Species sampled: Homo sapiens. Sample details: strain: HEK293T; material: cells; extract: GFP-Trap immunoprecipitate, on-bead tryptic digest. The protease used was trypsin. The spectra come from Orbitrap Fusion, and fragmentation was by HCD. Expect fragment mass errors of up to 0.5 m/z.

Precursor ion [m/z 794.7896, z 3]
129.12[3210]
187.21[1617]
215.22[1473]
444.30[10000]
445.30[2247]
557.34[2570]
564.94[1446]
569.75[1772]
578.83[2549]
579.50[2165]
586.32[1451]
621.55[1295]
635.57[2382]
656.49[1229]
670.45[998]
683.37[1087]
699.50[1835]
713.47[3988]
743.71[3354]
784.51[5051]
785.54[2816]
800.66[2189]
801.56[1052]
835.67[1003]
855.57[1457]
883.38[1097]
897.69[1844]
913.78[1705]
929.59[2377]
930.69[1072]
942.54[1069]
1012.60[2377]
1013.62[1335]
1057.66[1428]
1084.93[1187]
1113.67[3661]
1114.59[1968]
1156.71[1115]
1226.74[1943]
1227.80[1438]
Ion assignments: 444.30 y4; 557.34 y5; 656.49 y6; 713.47 y7; 784.51 y8; 897.69 y9; 1012.60 y10; 1113.67 y11; 1226.74 y12; 1084.93 y21++; 215.22 b2; 586.32 b6; 699.50 b7; 929.59 b9; 1057.66 b10; 1156.71 b11; 578.83 b11++; 635.57 b12++; 743.71 b14++; 835.67 b16++; 913.78 b18++; 129.12 y1-H2O; 187.21 a2; 445.30 y4 isotope; 785.54 y8 isotope; 930.69 b9 isotope; 1013.62 y10 isotope; 1114.59 y11 isotope; 1227.80 y12 isotope
First choice: LTGGKEITEKVITDIAGVIPAEK (confident)
Modified residues: none | Calculated monoisotopic mass: 2381.3417 Da | Backbone bonds with an ion: 14 of 22 | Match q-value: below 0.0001 | Protein: Replication factor C subunit 4 (RFC4, P35249) | Observed mass: 2381.347 Da